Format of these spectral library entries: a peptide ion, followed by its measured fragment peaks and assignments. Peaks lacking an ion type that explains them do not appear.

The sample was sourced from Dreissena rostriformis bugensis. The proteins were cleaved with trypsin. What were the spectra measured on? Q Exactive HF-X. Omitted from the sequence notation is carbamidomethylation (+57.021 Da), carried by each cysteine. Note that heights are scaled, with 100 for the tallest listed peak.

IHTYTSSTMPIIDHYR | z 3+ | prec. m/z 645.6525
BEGIN PEAKS
104.053|48.29 imm M
110.072|28.88 imm H
136.076|31.26 imm Y
175.119|47.16 y1
251.150|41.63 b2
352.195|9.63 b3
457.248|33.60 y7 2+
475.242|59.71 y3
590.264|18.91 y4
703.351|57.33 b6
772.363|10.96 b7-H2O
816.433|22.05 y6
873.412|16.80 b8-H2O
896.471|10.48 y7-NH3
913.489|100.00 y7
END PEAKS
Certainty: 0.99